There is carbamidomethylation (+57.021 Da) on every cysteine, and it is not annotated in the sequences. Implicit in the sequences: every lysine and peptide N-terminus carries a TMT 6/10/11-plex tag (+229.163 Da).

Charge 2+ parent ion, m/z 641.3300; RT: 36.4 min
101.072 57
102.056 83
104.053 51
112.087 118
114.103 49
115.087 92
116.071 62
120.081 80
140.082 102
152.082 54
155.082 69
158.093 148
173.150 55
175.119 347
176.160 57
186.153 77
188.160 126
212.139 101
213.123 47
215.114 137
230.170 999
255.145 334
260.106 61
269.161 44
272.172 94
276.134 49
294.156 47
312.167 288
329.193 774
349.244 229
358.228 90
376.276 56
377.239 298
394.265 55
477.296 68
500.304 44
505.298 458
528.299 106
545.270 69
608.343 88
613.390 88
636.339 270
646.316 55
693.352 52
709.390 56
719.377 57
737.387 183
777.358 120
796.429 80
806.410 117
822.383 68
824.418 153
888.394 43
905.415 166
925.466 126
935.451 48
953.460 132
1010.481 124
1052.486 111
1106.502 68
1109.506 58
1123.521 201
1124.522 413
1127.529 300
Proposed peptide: FQMTSEGPR, probability 0.99
PTMs: only the fixed ones; Elemental formula: C52[13C]4H89N14[15N]O17S; Monoisotopic mass: 1280.6386 Da; Precursor error: +5.3 ppm; Intensity explained: 69%; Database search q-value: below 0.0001; Protein's organism: Mus musculus
Assigned peaks: 101.072 immonium Q, 102.056 immonium E, 104.053 immonium M, 112.087 immonium R-17, 120.081 immonium F, 155.082 internal GP, 158.093 y1-17, 175.119 y1, 230.170 whole tag, 255.145 y2-17, 260.106 internal QM, 272.172 y2, 312.167 y3-17, 329.193 y3, 349.244 a1, 377.239 b1, 505.298 b2, 545.270 y5, 608.343 a3, 636.339 b3, 646.316 y6, 709.390 a4, 719.377 b4-18, 737.387 b4, 777.358 y7, 796.429 a5, 806.410 b5-18, 824.418 b5, 888.394 y8-17, 905.415 y8, 925.466 a6, 935.451 b6-18, 953.460 b6, 1010.481 b7

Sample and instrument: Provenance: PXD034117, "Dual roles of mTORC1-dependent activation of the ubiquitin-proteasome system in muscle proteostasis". Organism of origin: Mus musculus. Proteomics of mouse muscle with chronic mTORC1 stimulation through muscle-specific Tsc1 deletion, with or without PKB/Akt stimulation, compared with controls. The study tests how mTORC1 drives ubiquitin-proteasome system stimulation and muscle atrophy. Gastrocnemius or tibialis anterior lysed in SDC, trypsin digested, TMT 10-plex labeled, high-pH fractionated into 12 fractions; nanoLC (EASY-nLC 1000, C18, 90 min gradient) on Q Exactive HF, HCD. Experimental condition: material: skeletal muscle. The peptides come from proteins digested with trypsin. For these measurements the instrument was Q Exactive HF.